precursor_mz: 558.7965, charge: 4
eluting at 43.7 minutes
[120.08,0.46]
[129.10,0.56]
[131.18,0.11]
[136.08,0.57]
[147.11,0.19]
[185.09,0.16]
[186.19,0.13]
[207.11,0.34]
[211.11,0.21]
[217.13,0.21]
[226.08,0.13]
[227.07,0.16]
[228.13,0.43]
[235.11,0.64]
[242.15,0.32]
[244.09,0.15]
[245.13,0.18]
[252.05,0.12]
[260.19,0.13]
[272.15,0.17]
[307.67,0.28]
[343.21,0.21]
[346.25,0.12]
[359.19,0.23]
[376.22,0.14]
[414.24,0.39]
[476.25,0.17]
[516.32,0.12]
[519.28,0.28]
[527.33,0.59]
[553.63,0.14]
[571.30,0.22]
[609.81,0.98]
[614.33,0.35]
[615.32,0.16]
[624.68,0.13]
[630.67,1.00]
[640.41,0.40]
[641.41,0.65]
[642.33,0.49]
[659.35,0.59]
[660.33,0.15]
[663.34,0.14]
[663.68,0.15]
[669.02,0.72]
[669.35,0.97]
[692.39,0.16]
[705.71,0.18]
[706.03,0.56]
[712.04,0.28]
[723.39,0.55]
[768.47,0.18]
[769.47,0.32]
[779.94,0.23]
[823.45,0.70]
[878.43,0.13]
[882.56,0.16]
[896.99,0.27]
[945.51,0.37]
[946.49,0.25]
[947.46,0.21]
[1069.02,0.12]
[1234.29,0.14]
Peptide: VQDPFSLKVPSRPFDGSVTR, probability 90%
PTMs: none; Calculated monoisotopic mass: 2231.1699 Da; Precursor error: -5.8 ppm; Cleavages seen: 10 of 19; From protein: BEN domain-containing protein (CELE_F12F6.1, G5EE62); Protein positions: 215-234
Fragment annotation: 120.08: Imm-F, 211.11: b2-NH3, 228.13: b2, 519.28: y5, 609.81: y11++, 630.67: y17+++, 659.35: y12++, 669.02: y18+++, 669.35: b12-NH3++, 723.39: y13++, 779.94: y14++, 823.45: y15++, 878.43: y8, 896.99: y16++, 945.51: y17++

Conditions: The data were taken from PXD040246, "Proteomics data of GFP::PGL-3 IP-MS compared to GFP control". The sample is from Caenorhabditis elegans. Sample conditions: material: embryos; treatment: heat stress (26 °C); extract: GFP-Trap immunoprecipitation. Proteolytic enzyme: trypsin. Setup: Orbitrap Exploris 480, HCD.